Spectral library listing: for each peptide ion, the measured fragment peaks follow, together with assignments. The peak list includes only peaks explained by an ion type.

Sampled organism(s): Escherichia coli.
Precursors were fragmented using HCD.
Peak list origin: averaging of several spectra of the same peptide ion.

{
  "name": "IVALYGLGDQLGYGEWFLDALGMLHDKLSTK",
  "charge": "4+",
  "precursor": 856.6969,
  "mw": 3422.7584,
  "mz": [244.131, 278.116, 284.199, 301.117, 335.196, 343.163, 369.289, 373.152, 397.285, 448.279, 560.352, 576.380, 617.371, 657.372, 714.885, 730.463, 771.428, 828.463, 844.963, 902.504, 938.003, 941.550, 1002.527, 1030.565, 1031.035, 1072.590, 1112.574, 1129.612, 1141.086, 1197.629, 1242.697, 1313.736, 1428.762, 1541.850, 1688.919],
  "height": [17, 10, 64, 14, 21, 12, 13, 12, 20, 12, 15, 20, 24, 13, 22, 17, 35, 27, 47, 11, 47, 19, 18, 35, 78, 12, 34, 61, 100, 24, 24, 30, 32, 22, 12],
  "ann": ["internal DK", "internal GYG", "b3", "internal GDQ", "y3", "internal GLGD", "a4", "internal GEW", "b4", "y4", "b5", "y5", "b6", "y12(2+)", "y13(2+)", "b7", "y14(2+)", "y7", "y15(2+)", "b9", "y16(2+)", "y8", "y17(2+)", "b10", "y18(2+)", "y9", "y19(2+)", "y10", "y20(2+)", "y21(2+)", "y11", "y12", "y13", "y14", "y15"]
}
Probability correct: 0.99